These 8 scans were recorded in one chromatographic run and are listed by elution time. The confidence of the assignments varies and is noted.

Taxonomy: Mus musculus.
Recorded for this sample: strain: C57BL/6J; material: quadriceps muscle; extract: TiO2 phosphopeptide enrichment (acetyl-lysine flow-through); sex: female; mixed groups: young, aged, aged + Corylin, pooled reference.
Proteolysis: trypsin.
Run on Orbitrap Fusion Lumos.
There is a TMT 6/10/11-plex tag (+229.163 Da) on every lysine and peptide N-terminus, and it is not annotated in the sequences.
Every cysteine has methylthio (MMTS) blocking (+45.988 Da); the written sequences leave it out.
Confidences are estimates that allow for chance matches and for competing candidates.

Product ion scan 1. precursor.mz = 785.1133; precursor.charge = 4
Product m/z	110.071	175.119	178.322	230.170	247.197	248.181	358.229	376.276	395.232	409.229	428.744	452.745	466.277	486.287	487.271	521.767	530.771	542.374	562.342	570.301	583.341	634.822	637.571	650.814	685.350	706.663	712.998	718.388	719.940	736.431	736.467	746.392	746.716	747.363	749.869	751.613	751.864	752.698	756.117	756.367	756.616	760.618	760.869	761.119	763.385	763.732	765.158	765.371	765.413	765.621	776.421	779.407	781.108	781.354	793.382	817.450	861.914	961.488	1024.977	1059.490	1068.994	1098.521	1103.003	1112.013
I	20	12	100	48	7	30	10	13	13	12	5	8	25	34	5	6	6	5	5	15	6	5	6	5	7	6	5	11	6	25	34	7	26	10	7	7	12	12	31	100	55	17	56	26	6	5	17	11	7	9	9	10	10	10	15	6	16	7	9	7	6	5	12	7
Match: QQPPHSS(ph)SQQHSETQ(deam)GPEFSRPPPR with an M+1 precursor
Estimated probability: 0.90
Matched intensity: 25% | Protein's organism: Mus musculus | Precursor neutral mass: 3136.424 Da (M+1 peak) | Order not fixed by the main ion series: P4-H5, S7-Q10, G16-E18, F19-R21
Peak identities:
175.119  y1
466.277  y4
428.744  y7(2+)
570.301  y10(2+)
634.822  y11(2+)
685.350  y12(2+)
749.869  y13(2+)
793.382  y14(2+)
861.914  y15(2+)
358.229  b1
486.287  b2
583.341  b3
817.450  b5
409.229  b5(2+)
452.745  b6(2+)
1024.977  y18-NH3(2+)
530.771  b8-H3PO4(2+)
110.071  immonium H
230.170  intact tag

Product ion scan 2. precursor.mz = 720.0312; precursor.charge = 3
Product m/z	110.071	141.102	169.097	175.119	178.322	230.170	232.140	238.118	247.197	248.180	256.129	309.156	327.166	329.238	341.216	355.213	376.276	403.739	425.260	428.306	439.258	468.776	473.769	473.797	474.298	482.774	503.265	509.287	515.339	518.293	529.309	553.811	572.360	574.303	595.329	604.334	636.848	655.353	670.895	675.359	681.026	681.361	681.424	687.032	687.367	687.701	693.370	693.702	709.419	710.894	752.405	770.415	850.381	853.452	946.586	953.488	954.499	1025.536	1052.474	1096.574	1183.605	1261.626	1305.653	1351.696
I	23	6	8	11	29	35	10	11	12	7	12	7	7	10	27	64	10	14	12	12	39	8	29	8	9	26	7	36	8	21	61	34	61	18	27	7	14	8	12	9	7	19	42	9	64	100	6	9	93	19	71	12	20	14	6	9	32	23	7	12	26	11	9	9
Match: VVSGHPASAATTPGS(ph)PSLGR
Estimated probability: 0.99
Matched intensity: 78% | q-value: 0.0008 | Protein's organism: Mus musculus | Precursor neutral mass: 2157.072 Da | Order not fixed by the main ion series: P13-S15, P16-L18
Peak identities:
175.119  y1
232.140  y2
529.309  y5
850.381  y8
1052.474  y10
329.238  b1
428.306  b2
515.339  b3
572.360  b4
709.419  b5
355.213  b5(2+)
403.739  b6(2+)
439.258  b7(2+)
482.774  b8(2+)
518.293  b9(2+)
553.811  b10(2+)
604.334  b11(2+)
655.353  y7-H3PO4
752.405  y8-H3PO4
853.452  y9-H3PO4
954.499  y10-H3PO4
1025.536  y11-H3PO4
1096.574  y12-H3PO4
1183.605  y13-H3PO4
1351.696  y15-H3PO4
473.769  b8-H2O(2+)
509.287  b9-H2O(2+)
595.329  b11-H2O(2+)
681.424  a5
687.367  prec-H3PO4(3+)
141.102  internal PA-CO
169.097  internal PA
238.118  internal PAS-H2O
256.129  internal PAS
327.166  internal PASA
110.071  immonium H
230.170  intact tag
687.701  prec-H3PO4(3+)+i

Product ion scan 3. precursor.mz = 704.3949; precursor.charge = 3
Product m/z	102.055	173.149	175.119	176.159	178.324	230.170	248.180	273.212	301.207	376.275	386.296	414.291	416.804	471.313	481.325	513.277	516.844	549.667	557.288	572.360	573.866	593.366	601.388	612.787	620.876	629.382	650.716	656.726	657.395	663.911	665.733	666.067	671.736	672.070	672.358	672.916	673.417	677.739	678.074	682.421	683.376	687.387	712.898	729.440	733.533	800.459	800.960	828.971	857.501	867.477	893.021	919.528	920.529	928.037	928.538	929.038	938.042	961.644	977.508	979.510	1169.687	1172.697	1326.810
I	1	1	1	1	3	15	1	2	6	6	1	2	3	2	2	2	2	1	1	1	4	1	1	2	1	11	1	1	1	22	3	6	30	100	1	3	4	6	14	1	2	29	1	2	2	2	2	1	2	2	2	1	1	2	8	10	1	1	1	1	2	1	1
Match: ALGTN(deam)PT(ph)NAEVKK
Estimated probability: 0.90
Matched intensity: 40% | Protein's organism: Mus musculus | Precursor neutral mass: 2110.163 Da | Order not fixed by the main ion series: P6-T7
Peak identities:
376.275  y1
733.533  y2
416.804  y3(2+)
961.644  y4
481.325  y4(2+)
516.844  y5(2+)
573.866  y6(2+)
712.898  y8(2+)
301.207  b1
414.291  b2
471.313  b3
572.360  b4
687.387  b5
1326.810  y8-H3PO4
663.911  y8-H3PO4(2+)
800.459  y11-H3PO4(2+)
867.477  b7-H3PO4
273.212  a1
386.296  a2
671.736  prec-H3PO4(3+)
102.055  immonium E
230.170  intact tag
800.960  y11-H3PO4(2+)+i

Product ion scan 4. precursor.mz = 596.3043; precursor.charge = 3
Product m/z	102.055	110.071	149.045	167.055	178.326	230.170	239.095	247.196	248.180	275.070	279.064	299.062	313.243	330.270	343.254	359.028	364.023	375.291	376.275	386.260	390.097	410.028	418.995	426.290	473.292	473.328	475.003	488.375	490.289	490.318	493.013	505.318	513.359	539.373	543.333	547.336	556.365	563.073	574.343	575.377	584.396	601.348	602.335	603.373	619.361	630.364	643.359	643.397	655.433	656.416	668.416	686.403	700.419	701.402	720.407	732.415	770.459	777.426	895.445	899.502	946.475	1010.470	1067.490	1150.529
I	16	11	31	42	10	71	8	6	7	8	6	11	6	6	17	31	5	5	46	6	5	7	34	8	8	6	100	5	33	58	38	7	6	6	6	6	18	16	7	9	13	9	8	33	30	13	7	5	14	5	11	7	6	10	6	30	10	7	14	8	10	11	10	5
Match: LM(ox)IEM(diox)DGTENK
Estimated probability: 0.90
Matched intensity: 45% | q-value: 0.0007 | Precursor neutral mass: 1785.891 Da | Order not fixed by the main ion series: none
Peak identities:
376.275  y1
490.318  y2
619.361  y3
720.407  y4
777.426  y5
343.254  b1
490.289  b2
603.373  b3
732.415  b4
895.445  b5
1010.470  b6
1067.490  b7
473.292  y2-NH3
601.348  y3-H2O
602.335  y3-NH3
426.290  b2-CH4SO
539.373  b3-CH4SO
668.416  b4-CH4SO
946.475  b6-CH4SO
1150.529  b8-H2O
575.377  a3
102.055  immonium E
230.170  intact tag

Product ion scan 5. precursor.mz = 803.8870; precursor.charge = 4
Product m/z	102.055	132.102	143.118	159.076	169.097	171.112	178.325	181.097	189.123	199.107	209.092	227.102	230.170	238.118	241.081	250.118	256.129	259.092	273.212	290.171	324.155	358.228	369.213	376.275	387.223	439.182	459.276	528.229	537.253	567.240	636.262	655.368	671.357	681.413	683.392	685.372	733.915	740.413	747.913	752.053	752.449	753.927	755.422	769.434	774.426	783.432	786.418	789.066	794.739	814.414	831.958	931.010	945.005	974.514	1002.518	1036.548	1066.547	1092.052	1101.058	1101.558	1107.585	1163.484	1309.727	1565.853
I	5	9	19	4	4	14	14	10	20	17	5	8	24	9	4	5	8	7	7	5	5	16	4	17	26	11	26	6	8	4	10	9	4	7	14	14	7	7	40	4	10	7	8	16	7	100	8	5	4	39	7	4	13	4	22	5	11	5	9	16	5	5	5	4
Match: QTPEEPPKEAPPEDQS(ph)PTAEEPTGI
Estimated probability: 0.95
Matched intensity: 76% | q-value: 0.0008 | Protein's organism: Mus musculus | Precursor neutral mass: 3211.519 Da | Order not fixed by the main ion series: P3-E4, P6-K8, P12-E13, S16-E21
Peak identities:
132.102  y1
189.123  y2
290.171  y3
387.223  y4
358.228  b1
459.276  b2
685.372  b4
814.414  b5
683.392  b8(2+)
747.913  b9(2+)
1565.853  b10
783.432  b10(2+)
831.958  b11(2+)
945.005  b13(2+)
1002.518  b14(2+)
1066.547  b15(2+)
171.112  y2-H2O
369.213  y4-H2O
774.426  b10-H2O(2+)
1101.058  b16-H3PO4(2+)
786.418  a5
159.076  internal TG
169.097  internal AP
181.097  internal TP-H2O
199.107  internal TP
209.092  internal PE-H2O
227.102  internal PE
238.118  internal PTG-H2O
241.081  internal EE-H2O
256.129  internal PTG
259.092  internal EE
324.155  internal EPP
439.182  internal PPED
528.229  internal PTAEE
567.240  internal PPEDQ
681.413  internal EPPK
752.449  internal PPKEA
102.055  immonium E
230.170  intact tag
1101.558  b16-H3PO4(2+)+i

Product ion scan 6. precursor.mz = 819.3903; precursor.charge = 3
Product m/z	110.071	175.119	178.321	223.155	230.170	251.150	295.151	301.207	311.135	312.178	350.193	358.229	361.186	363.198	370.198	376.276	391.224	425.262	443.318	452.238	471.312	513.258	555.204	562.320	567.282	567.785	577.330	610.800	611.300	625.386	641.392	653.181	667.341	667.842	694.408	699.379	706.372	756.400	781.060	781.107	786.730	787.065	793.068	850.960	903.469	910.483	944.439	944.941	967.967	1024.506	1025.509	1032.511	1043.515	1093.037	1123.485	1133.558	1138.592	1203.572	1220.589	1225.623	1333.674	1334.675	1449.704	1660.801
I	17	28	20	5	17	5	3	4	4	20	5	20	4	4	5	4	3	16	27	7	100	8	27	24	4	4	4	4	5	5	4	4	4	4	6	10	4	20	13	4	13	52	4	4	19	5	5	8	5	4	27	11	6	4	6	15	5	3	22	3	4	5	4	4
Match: AGIPGS(ph)SEDLSTEFGHHIHR
Estimated probability: 0.65
Other possibilities: AGIPGSS(ph)EDLSTEFGHHIHR (0.35)
The fragments leave the site open.
Protein's organism: Mus musculus | Precursor neutral mass: 2455.149 Da
Peak identities (first sequence):
175.119  y1
312.178  y2
425.262  y3
562.320  y4
699.379  y5
350.193  y5(2+)
756.400  y6
903.469  y7
452.238  y7(2+)
1032.511  y8
1133.558  y9
567.282  y9(2+)
1220.589  y10
610.800  y10(2+)
1333.674  y11
667.341  y11(2+)
301.207  b1
358.229  b2
471.312  b3
625.386  b5
1123.485  b9
295.151  y2-NH3
1203.572  y10-NH3
944.439  y17-H3PO4(2+)
694.408  b6-H3PO4
910.483  b8-H3PO4
1025.509  b9-H3PO4
1138.592  b10-H3PO4
1225.623  b11-H3PO4
443.318  a3
786.730  prec-H3PO4(3+)
223.155  internal HI-CO
251.150  internal HI
653.181  internal PGS(ph)SED
110.071  immonium H
230.170  intact tag
567.785  y9(2+)+i
611.300  y10(2+)+i
667.842  y11(2+)+i
944.941  y17-H3PO4(2+)+i
1334.675  y11+i

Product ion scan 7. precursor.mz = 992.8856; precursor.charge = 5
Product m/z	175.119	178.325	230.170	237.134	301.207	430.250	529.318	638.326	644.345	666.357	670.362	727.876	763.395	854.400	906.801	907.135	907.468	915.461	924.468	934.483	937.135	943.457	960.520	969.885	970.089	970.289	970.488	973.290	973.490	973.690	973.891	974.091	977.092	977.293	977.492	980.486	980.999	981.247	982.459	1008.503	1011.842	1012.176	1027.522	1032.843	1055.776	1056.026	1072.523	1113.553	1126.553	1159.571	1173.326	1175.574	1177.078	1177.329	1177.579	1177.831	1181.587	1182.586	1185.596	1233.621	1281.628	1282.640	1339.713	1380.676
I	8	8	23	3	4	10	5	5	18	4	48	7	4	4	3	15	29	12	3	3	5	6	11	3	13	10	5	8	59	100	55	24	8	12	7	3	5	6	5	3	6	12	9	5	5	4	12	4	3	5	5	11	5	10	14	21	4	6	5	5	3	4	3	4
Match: AEVDTESGEKVEDQGEPRPS(ph)LDAGSAIEAN(deam)KQSEYTQAR
Estimated probability: 0.85
Other possibilities: none of these (0.15)
Matched intensity: 27% | Protein's organism: Mus musculus | Precursor neutral mass: 4959.392 Da | Order not fixed by the main ion series: T5-D13, Q14-D22, A23-E28, S33-E34, Y35-A38
Peak identities:
175.119  y1
638.326  y5
854.400  y7
982.459  y8
1339.713  y9
670.362  y9(2+)
727.876  y10(2+)
763.395  y11(2+)
1027.522  y17(2+)
301.207  b1
430.250  b2
529.318  b3
644.345  b4
924.468  b13(2+)
943.457  b7-H2O
915.461  b13-H2O(2+)
1008.503  b15-NH3(2+)
1072.523  b16-H2O(2+)
973.290  prec-H3PO4(5+)
230.170  intact tag

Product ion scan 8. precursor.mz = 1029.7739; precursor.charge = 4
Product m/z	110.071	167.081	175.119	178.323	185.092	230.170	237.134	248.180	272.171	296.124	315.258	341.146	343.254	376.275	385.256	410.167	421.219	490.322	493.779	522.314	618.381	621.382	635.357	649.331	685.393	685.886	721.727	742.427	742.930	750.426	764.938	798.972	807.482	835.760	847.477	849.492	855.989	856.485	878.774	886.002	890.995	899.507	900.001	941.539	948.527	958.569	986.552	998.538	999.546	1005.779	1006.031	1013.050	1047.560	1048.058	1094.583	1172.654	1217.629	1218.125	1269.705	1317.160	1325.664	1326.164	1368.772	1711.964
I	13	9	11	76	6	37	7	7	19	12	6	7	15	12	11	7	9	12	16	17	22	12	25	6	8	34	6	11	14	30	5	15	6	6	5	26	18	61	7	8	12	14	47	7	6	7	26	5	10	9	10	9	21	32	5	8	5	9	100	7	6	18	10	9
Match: LFQPSRPSLN(deam)LLDS(ph)PESPQDSQVPSVHVEVHLPR with an M+1 precursor
Estimated probability: 0.90
Matched intensity: 68% | Protein's organism: Mus musculus | Precursor neutral mass: 4115.066 Da (M+1 peak) | Order not fixed by the main ion series: P4-R6, P7-N10, S14-Q22, S25-V26
Peak identities:
175.119  y1
272.171  y2
385.256  y3
522.314  y4
621.382  y5
750.426  y6
849.492  y7
986.552  y8
493.779  y8(2+)
1172.654  y10
1269.705  y11
635.357  y11(2+)
1368.772  y12
343.254  b1
490.322  b2
618.381  b3
958.569  b6
685.886  b10(2+)
742.427  b11(2+)
798.972  b12(2+)
1711.964  b13
856.485  b13(2+)
941.539  b6-NH3
847.477  b13-H2O(2+)
890.995  b14-H3PO4(2+)
1047.560  b17-H3PO4(2+)
1217.629  b20-H3PO4(2+)
315.258  a1
167.081  internal PS-H2O
185.092  internal PS
237.134  internal VH
341.146  internal PQD
421.219  internal PSVH
649.331  internal PSVHVE
110.071  immonium H
230.170  intact tag
742.930  b11(2+)+i
1048.058  b17-H3PO4(2+)+i
1218.125  b20-H3PO4(2+)+i